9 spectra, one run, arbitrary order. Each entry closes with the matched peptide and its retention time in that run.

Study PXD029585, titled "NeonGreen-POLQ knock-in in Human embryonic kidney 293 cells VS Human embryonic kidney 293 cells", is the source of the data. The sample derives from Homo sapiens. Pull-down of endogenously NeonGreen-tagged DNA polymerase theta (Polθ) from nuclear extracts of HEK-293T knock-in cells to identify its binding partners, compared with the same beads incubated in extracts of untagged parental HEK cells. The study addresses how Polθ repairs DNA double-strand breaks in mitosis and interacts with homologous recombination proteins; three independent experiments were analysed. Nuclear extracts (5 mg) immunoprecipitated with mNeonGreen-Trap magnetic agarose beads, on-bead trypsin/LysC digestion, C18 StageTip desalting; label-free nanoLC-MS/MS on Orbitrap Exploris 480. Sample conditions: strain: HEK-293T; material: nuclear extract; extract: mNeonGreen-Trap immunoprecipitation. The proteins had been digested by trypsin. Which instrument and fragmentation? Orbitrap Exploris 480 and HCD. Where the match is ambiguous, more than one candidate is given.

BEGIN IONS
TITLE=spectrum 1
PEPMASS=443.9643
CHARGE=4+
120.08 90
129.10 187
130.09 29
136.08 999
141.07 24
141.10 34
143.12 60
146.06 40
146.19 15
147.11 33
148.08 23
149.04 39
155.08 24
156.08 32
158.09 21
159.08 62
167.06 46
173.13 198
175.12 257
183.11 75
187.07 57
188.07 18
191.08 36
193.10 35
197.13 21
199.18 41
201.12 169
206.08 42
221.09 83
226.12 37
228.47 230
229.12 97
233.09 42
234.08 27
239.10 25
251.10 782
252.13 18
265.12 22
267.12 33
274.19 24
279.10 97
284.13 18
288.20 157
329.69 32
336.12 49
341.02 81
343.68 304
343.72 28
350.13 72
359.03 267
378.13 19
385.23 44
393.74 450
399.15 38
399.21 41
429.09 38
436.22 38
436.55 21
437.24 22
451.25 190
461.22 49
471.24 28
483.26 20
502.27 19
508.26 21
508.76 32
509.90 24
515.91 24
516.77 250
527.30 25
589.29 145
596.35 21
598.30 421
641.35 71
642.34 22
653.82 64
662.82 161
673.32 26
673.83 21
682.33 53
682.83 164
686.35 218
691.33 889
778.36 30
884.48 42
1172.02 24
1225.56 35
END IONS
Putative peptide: IDYGEYMDKNNVRR (0.99)
Peaks accounted for: 136.08 [imm(Y)], 158.09 [y1-NH3], 159.08 [int(GE-CO)], 175.12 [y1], 187.07 [int(GE)], 193.10 [int(YG-CO)], 201.12 [a2], 221.09 [int(YG)], 229.12 [b2], 251.10 [int(DY-CO)], 279.10 [int(DY)], 329.69 [y5(2+)], 336.12 [int(DYG)], 350.13 [int(YGE)], 385.23 [y6-NH3(2+)], 393.74 [y6(2+)], 399.21 [y9(3+)], 451.25 [y7(2+)], 461.22 [y11(3+)], 508.26 [y8-NH3(2+)], 516.77 [y8(2+)], 527.30 [y4-NH3], 589.29 [y9-H2O(2+)], 598.30 [y9(2+)], 641.35 [y5-NH3], 653.82 [y10-H2O(2+)], 662.82 [y10(2+)], 682.33 [y11-H2O(2+)], 682.83 [y11-NH3(2+)], 691.33 [y11(2+)], 884.48 [y7-NH3]
Retention time: 38.7 min

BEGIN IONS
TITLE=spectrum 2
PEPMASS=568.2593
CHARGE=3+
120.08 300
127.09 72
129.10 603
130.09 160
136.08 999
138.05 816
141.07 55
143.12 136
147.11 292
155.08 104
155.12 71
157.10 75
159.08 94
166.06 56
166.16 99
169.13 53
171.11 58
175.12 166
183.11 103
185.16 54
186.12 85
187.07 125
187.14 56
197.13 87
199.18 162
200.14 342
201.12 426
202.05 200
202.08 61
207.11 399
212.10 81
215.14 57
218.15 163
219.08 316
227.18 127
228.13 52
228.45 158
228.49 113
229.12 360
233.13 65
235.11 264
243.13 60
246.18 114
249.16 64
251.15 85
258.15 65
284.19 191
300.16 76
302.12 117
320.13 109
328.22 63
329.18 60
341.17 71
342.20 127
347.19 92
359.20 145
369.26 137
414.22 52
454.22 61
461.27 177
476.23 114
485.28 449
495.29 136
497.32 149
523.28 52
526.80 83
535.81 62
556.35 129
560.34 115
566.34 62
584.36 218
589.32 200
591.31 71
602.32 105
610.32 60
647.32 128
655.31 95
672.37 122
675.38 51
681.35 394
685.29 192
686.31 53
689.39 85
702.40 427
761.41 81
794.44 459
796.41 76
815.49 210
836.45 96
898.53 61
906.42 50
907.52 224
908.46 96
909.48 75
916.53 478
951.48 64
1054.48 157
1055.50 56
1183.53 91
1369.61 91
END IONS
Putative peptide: YAVGEECDFEVGKEK (0.99)
Peaks accounted for: 120.08 [imm(F)], 129.10 [y1-H2O], 130.09 [y1-NH3], 136.08 [imm(Y)], 147.11 [y1], 207.11 [a2], 228.13 [int(AVG)], 235.11 [b2], 258.15 [y2-H2O], 461.27 [y4], 476.23 [y8(2+)], 560.34 [y5], 672.37 [y6-NH3], 685.29 [y12(2+)], 689.39 [y6], 836.45 [y7], 951.48 [y8], 1054.48 [y9], 1183.53 [y10], 1369.61 [y12]
Another precursor seems to contribute: AM[Oxidation]TILLEEAK, charge 2, m/z 567.81; its peaks: 218.15 [y2], 219.08 [b2], 320.13 [b3], 347.19 [y3], 589.32 [y5], 815.49 [y7], 916.53 [y8]
Retention time: 48.7 min

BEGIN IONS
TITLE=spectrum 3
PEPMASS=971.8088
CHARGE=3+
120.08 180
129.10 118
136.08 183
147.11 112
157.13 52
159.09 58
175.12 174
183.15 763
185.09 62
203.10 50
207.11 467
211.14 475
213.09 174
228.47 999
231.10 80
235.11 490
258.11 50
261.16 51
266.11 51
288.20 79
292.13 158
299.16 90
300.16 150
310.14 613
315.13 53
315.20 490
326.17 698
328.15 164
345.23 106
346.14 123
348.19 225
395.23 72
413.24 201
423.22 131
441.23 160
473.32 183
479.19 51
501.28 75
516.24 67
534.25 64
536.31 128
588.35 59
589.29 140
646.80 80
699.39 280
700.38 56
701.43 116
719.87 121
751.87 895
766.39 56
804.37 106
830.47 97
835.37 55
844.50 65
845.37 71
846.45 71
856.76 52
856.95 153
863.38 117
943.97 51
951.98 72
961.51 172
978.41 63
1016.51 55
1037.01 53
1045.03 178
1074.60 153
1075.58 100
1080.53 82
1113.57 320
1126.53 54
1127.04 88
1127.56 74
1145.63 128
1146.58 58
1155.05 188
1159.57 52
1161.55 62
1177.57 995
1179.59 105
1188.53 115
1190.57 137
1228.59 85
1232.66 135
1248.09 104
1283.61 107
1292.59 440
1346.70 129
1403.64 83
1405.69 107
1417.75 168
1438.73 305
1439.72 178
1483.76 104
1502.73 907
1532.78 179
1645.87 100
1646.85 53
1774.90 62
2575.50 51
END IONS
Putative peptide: SFLADAGYGEQELDANSALMELDKGLR (0.90)
Peaks accounted for: 120.08 [imm(F)], 136.08 [imm(Y)], 175.12 [y1], 207.11 [a2], 235.11 [b2], 288.20 [y2], 292.13 [int(AGY)], 300.16 [int(LAD)], 315.13 [int(GEQ)], 345.23 [y3], 348.19 [b3], 473.32 [y4], 516.24 [b5-H2O], 534.25 [b5], 588.35 [y5], 700.38 [y13-H2O(2+)], 701.43 [y6], 830.47 [y7], 951.98 [y17(2+)], 961.51 [y8], 1016.51 [y18(2+)], 1045.03 [y19(2+)], 1074.60 [y9], 1126.53 [y20(2+)], 1127.04 [y20(2+) iso1], 1145.63 [y10], 1155.05 [y21(2+)], 1190.57 [y22(2+)], 1232.66 [y11], 1248.09 [y23(2+)], 1283.61 [y24(2+)], 1346.70 [y12], 1417.75 [y13], 1532.78 [y14], 1645.87 [y15], 1774.90 [y16]
Another precursor seems to contribute: ETPLPIDPSM[Oxidation]FPTWPAK, charge 2, m/z 971.99; its peaks: 147.11 [y1], 231.10 [b2], 315.20 [y3], 328.15 [b3], 441.23 [b4], 501.28 [y4], 846.45 [y7], 1177.57 [y10], 1292.59 [y11], 1502.73 [y13]
Retention time: 87.5 min

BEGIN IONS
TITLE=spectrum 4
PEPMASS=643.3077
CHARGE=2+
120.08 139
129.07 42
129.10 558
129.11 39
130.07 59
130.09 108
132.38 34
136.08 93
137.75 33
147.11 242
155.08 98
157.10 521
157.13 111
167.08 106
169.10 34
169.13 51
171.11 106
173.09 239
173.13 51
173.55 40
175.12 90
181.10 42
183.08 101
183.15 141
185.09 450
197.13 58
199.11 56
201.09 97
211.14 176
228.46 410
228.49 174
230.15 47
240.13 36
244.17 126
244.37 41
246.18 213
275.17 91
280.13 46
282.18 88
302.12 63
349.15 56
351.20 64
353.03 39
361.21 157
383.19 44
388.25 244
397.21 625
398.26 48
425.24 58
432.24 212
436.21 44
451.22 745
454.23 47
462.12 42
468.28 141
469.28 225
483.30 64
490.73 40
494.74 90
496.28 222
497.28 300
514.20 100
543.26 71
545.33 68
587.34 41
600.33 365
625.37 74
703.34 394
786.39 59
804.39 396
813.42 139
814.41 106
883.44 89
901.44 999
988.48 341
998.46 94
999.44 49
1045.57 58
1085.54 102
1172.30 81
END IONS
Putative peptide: EAPSPTCPDLGAK (0.99)
Peaks accounted for: 129.10 [y1-H2O], 130.09 [y1-NH3], 147.11 [y1], 173.09 [a2], 183.08 [b2-H2O], 201.09 [b2], 275.17 [y3], 280.13 [b3-H2O], 302.12 [int(PTC)], 388.25 [y4], 451.22 [y9(2+)], 454.23 [int(PDLGA)], 494.74 [y10(2+)], 514.20 [int(PTCPD)], 543.26 [y11(2+)], 600.33 [y6], 703.34 [y7], 786.39 [y8-H2O], 804.39 [y8], 883.44 [y9-H2O], 901.44 [y9], 988.48 [y10], 1085.54 [y11]
Retention time: 43.5 min

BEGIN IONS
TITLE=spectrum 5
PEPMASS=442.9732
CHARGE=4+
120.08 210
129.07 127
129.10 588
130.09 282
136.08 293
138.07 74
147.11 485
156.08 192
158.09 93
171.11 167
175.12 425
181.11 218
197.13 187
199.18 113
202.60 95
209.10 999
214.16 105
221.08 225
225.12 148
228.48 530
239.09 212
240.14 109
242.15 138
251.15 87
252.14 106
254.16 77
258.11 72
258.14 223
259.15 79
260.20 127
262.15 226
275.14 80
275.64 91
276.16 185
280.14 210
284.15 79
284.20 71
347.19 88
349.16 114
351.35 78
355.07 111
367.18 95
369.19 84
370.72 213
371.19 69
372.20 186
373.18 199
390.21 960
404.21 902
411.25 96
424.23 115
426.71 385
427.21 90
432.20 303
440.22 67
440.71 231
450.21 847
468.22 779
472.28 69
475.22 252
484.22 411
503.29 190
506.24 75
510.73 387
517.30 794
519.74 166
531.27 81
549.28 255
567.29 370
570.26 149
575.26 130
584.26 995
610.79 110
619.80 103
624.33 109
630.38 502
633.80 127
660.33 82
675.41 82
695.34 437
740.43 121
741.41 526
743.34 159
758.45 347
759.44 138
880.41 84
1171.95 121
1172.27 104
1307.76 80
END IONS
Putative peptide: RPDSTWHSAEVIQSR (0.99)
Peaks accounted for: 158.09 [y1-NH3], 175.12 [y1], 254.16 [b2], 262.15 [y2], 369.19 [b3], 372.20 [y3-H2O], 373.18 [y3-NH3], 390.21 [y3], 432.20 [b7-NH3(2+)], 440.71 [b7(2+)], 475.22 [b8-H2O(2+)], 484.22 [b8(2+)], 503.29 [y4], 510.73 [b9-H2O(2+)], 519.74 [b9(2+)], 575.26 [b10-H2O(2+)], 584.26 [b10(2+)], 633.80 [b11(2+)], 743.34 [b6], 880.41 [b7]
Another precursor seems to contribute: HAASTVQILGAEK, charge 3, m/z 442.25; its peaks: 147.11 [y1], 209.10 [b2], 276.16 [y2], 280.14 [b3], 347.19 [y3], 404.21 [y4], 468.22 [b5], 517.30 [y5], 567.29 [b6], 630.38 [y6], 695.34 [b7]
Retention time: 34.1 min

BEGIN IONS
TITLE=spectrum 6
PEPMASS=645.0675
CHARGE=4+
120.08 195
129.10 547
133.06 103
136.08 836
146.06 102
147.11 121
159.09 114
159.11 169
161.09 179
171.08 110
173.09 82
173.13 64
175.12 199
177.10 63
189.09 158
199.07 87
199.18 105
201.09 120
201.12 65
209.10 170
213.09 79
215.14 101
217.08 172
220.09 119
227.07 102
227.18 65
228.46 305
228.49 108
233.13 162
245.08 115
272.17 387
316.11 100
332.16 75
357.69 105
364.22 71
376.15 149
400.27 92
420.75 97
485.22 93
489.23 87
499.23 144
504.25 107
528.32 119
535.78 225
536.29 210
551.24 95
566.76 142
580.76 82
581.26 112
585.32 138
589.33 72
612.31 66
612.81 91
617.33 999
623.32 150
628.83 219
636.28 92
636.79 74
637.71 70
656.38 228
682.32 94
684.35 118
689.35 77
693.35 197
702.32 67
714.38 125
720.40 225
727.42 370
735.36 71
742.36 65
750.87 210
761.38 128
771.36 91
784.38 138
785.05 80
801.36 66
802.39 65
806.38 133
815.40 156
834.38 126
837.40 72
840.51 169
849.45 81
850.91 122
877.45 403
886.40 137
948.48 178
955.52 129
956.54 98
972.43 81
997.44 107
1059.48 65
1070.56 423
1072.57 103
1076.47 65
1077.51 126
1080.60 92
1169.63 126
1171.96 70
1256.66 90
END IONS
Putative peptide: KPDYLPYAEDESVDDLAQQKPR (0.99)
Peaks accounted for: 136.08 [imm(Y)], 173.09 [int(AE-CO)], 175.12 [y1], 189.09 [int(ES-CO)], 199.07 [int(ES-H2O)], 201.09 [int(AE)], 213.09 [int(PD)], 217.08 [int(ES)], 227.07 [int(ED-H2O)], 245.08 [int(ED)], 272.17 [y2], 316.11 [int(AED)], 332.16 [int(PYA)], 357.69 [b6(2+)], 364.22 [y6(2+)], 376.15 [int(PDY)], 400.27 [y3], 420.75 [y7(2+)], 504.25 [b4], 528.32 [y4], 535.78 [y9(2+)], 585.32 [y10(2+)], 589.33 [a5], 617.33 [b5], 628.83 [y11(2+)], 656.38 [y5], 684.35 [y12-H2O(2+)], 693.35 [y12(2+)], 714.38 [b6], 727.42 [y6], 742.36 [y13-NH3(2+)], 750.87 [y13(2+)], 806.38 [y14-H2O(2+)], 815.40 [y14(2+)], 840.51 [y7], 850.91 [y15(2+)], 877.45 [b7], 948.48 [b8], 955.52 [y8], 1070.56 [y9], 1077.51 [b9], 1169.63 [y10], 1256.66 [y11]
Retention time: 54.8 min

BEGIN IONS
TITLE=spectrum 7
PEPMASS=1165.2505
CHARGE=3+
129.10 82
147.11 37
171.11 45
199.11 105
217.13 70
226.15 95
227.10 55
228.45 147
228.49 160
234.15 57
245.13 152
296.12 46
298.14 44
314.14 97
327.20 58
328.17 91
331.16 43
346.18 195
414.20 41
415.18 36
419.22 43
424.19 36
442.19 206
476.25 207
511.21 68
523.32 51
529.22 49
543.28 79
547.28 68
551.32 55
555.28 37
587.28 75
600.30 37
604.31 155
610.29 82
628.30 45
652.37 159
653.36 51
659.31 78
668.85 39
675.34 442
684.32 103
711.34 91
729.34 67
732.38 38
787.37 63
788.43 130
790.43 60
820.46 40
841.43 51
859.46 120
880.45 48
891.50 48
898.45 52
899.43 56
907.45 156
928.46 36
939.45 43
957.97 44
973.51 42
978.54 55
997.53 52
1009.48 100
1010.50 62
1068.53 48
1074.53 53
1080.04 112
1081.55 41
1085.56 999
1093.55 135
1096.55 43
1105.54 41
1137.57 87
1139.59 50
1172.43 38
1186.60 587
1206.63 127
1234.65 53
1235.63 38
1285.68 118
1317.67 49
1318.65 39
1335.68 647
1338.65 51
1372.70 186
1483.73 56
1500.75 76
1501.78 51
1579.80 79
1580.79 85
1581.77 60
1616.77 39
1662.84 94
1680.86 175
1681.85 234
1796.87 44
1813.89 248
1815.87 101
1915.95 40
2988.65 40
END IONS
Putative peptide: TPKPVEPAASDLEPFTPTDQSVTPEAIAQGGQSK (0.99)
Peaks accounted for: 129.10 [y1-H2O], 147.11 [y1], 171.11 [a2], 199.11 [b2], 217.13 [int(PF-CO)], 226.15 [int(PK)], 227.10 [int(EP)], 234.15 [y2], 245.13 [int(PF)], 296.12 [int(PTD-H2O)], 298.14 [int(EPA)], 314.14 [int(PTD)], 327.20 [b3], 328.17 [int(PFT-H2O)], 346.18 [int(PFT)], 415.18 [int(TPTD)], 419.22 [y4], 442.19 [int(PTDQ)], 476.25 [y5], 523.32 [b5], 543.28 [y11(2+)], 547.28 [b11(2+)], 551.32 [int(PKPVE)], 555.28 [int(PAASDL)], 587.28 [y6-NH3], 604.31 [y6], 652.37 [b6], 675.34 [y7], 788.43 [y8], 820.46 [b8], 859.46 [y9], 880.45 [b17-H2O(2+)], 891.50 [b9], 898.45 [y18-H2O(2+)], 907.45 [y18(2+)], 957.97 [y19(2+)], 978.54 [b10], 1068.53 [y11-NH3], 1080.04 [y21(2+)], 1085.56 [y11], 1093.55 [b11], 1096.55 [b21-NH3(2+)], 1186.60 [y12], 1206.63 [b12], 1285.68 [y13], 1317.67 [b13-H2O], 1318.65 [b13-NH3], 1335.68 [b13], 1372.70 [y14], 1483.73 [y15-NH3], 1500.75 [y15], 1579.80 [b15], 1580.79 [b15 iso1], 1662.84 [b16-H2O], 1680.86 [b16], 1796.87 [y18-NH3], 1813.89 [y18]
Retention time: 67.2 min

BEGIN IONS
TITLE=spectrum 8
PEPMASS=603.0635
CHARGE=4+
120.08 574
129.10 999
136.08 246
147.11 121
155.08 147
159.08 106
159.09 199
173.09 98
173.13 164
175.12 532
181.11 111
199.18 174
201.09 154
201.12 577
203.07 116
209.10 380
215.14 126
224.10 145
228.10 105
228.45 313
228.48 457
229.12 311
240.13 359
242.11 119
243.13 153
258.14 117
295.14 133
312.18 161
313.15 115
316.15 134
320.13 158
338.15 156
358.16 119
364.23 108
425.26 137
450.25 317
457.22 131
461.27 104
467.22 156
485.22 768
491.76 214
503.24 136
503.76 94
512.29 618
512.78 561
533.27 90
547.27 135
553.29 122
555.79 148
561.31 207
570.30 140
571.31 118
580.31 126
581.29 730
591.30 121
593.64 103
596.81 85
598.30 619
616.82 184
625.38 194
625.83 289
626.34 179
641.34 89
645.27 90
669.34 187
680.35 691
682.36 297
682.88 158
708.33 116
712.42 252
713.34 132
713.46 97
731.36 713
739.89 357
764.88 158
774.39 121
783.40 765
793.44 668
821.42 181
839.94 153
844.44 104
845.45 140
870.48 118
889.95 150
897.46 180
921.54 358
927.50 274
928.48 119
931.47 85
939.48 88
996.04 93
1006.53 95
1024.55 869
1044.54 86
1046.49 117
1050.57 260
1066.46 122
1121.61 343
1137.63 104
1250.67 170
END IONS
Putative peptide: EKGSTLDLSDLEAEKLVMFQR (0.99)
Peaks accounted for: 120.08 [imm(F)], 175.12 [y1], 240.13 [b2-H2O], 258.14 [b2], 316.15 [int(DLS)], 358.16 [int(DLE)], 450.25 [y3], 461.27 [y7(2+)], 503.24 [b5], 561.31 [y9(2+)], 581.29 [y4], 616.82 [y10-H2O(2+)], 625.83 [y10(2+)], 680.35 [y5], 682.36 [y11(2+)], 713.34 [b7-H2O], 731.36 [b7], 739.89 [y12(2+)], 774.39 [y13-H2O(2+)], 783.40 [y13(2+)], 793.44 [y6], 839.94 [y14(2+)], 844.44 [b8], 897.46 [y15(2+)], 921.54 [y7], 931.47 [b9], 1046.49 [b10], 1050.57 [y8], 1121.61 [y9], 1250.67 [y10]
Retention time: 74.3 min

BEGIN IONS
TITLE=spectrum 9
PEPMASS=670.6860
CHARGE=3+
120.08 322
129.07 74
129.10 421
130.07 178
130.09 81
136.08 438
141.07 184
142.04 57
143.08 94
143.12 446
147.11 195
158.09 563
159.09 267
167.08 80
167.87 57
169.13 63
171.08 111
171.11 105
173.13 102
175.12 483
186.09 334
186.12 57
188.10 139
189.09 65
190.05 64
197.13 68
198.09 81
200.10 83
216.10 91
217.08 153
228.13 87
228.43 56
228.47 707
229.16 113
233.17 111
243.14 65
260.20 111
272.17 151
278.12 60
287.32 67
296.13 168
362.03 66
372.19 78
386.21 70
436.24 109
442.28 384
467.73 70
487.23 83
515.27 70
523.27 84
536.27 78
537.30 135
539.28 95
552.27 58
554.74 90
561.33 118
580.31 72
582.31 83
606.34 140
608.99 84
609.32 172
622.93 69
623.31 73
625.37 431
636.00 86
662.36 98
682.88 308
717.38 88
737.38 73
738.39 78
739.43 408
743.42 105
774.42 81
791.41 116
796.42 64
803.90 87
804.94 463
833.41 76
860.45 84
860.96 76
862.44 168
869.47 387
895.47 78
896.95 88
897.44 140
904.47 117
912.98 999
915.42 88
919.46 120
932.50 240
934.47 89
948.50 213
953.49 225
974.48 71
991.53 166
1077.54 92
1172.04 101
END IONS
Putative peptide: NASEMIDKLTLTFNRTR (0.99)
Peaks accounted for: 120.08 [imm(F)], 158.09 [a2], 175.12 [y1], 186.09 [b2], 552.27 [b10(2+)], 561.33 [y9(2+)], 608.99 [y15(3+)], 609.32 [y15(3+) iso1], 625.37 [y10(2+)], 682.88 [y11(2+)], 739.43 [y12(2+)], 804.94 [y13(2+)], 860.45 [y14-H2O(2+)], 860.96 [y14-NH3(2+)], 869.47 [y14(2+)], 904.47 [y15-NH3(2+)], 912.98 [y15(2+)], 948.50 [y16(2+)], 991.53 [y8-NH3]
Retention time: 64.7 min